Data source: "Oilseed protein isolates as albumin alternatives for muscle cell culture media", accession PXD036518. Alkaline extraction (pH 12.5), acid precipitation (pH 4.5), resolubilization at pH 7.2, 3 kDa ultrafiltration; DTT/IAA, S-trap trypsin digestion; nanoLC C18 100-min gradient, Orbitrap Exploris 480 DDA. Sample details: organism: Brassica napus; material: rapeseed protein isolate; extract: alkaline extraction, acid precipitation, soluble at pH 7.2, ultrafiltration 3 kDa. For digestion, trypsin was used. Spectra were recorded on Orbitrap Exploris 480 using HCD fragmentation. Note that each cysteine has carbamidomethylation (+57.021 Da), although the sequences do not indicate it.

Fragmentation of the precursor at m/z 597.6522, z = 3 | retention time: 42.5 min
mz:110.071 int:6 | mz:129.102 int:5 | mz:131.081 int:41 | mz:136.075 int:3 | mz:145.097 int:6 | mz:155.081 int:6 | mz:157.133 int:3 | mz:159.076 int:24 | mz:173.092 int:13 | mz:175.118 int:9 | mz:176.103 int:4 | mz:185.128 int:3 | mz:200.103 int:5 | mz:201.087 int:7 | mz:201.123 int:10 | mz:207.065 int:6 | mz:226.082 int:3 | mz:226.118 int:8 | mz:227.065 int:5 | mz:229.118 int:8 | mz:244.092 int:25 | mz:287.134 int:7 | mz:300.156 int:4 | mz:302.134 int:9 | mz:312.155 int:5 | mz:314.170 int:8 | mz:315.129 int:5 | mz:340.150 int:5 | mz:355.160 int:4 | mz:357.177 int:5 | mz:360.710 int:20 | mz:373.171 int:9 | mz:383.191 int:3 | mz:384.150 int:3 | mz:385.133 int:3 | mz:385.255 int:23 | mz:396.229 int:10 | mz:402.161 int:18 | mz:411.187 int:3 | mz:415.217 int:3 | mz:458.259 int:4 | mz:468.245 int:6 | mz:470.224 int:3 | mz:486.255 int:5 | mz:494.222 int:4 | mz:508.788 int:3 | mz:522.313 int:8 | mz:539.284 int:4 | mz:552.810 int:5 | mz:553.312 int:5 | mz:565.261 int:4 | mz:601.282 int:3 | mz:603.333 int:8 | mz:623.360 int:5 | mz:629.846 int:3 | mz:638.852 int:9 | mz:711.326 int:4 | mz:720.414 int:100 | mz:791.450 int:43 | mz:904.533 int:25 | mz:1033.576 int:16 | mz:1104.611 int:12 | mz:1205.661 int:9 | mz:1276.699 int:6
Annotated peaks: y1 at 175.12; y3 at 385.26; y4 at 522.31; y5 at 623.36; y6 at 720.41; y6^2 at 360.71; y7 at 791.45; y7^2 at 396.23; y8 at 904.53; y9 at 1033.58; y10 at 1104.61; y10^2 at 552.81; y11 at 1205.66; y11^2 at 603.33; y12 at 1276.70; y12^2 at 638.85; b2 at 159.08; b3 at 287.13; b4 at 402.16; y12-H2O^2 at 629.85; b4-H2O at 384.15; b4-NH3 at 385.13; a2 at 131.08; int. AT-CO at 145.10; int. AT-H2O at 155.08; int. IA-CO at 157.13; int. AT at 173.09; int. IA at 185.13; int. AQ at 200.10; int. AE at 201.09; int. DI-CO at 201.12; int. DI at 229.12; int. QD at 244.09; int. DIA at 300.16; int. TAE at 302.13; int. AEL at 314.17; int. AQD at 315.13; int. QDI at 357.18; int. ATAE at 373.17; int. TAEL at 415.22; H immonium at 110.07; y10^2+i at 553.31
Peptide call: SAQDIATAELAPTHPIR, confident
PTMs: none; Formula: C77H127N23O26; Monoisotopic mass: 1789.9323 Da; Precursor mass error: +1.4 ppm; Matched intensity: 85%; Cleavages seen: 14 of 16; Observed mass: 1789.935 Da; Residues whose order the peaks leave open: S1-A2, P15-I16